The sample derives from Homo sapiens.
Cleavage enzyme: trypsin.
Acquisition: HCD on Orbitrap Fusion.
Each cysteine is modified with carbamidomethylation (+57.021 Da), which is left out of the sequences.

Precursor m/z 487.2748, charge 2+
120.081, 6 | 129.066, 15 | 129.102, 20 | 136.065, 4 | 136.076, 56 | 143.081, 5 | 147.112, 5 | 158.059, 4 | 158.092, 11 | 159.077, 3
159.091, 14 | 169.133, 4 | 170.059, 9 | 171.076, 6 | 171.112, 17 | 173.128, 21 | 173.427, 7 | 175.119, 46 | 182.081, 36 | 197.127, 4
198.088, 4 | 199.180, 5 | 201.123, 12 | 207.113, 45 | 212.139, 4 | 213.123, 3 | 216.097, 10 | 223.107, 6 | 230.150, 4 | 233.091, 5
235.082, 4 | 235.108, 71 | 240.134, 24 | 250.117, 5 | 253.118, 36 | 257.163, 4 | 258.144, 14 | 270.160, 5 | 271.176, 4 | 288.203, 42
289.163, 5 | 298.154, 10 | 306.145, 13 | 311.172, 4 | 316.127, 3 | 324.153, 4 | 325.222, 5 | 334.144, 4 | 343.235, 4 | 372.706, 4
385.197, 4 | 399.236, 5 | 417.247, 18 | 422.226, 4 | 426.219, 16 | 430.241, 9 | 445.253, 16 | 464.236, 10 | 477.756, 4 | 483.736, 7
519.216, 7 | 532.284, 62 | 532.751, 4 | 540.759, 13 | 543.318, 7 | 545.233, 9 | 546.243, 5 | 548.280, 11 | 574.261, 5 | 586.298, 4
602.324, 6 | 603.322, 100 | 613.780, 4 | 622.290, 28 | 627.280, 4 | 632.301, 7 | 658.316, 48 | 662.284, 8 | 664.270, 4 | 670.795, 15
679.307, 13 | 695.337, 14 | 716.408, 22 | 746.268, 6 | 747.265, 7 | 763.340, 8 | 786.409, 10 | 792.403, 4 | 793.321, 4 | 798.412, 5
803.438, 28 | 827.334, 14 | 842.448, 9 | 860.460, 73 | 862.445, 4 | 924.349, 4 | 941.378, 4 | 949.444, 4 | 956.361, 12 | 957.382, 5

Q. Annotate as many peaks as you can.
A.
m/z 175.119: y1 +R
m/z 445.253: y4 +GNV
m/z 532.284: y5 +S
m/z 603.322: y6 +A
m/z 716.408: y7 +L
m/z 803.438: y8 +S
m/z 860.460: y9 +G
m/z 171.112: b2 +IG
m/z 258.144: b3 +S
m/z 158.092: y1-NH3
m/z 257.163: y2-NH3
m/z 586.298: y6-NH3
m/z 786.409: y8-NH3
m/z 842.448: y9-H2O
m/z 240.134: b3-H2O
m/z 230.150: a3
m/z 198.088: int. ASG-H2O
m/z 216.097: int. ASG

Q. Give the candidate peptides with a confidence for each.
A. IGSLASGNVR (prob. 0.99)

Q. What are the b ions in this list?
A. b2 and b3.

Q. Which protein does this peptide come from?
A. Activity-dependent neuroprotector homeobox protein (ADNP, Q9H2P0), residues 287 to 296.

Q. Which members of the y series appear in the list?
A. y1, y4, y5, y6, y7, y8 and y9.

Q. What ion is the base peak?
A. Peak m/z 603.322 -> y6: the last 6 residues (ASGNVR), charge 1+.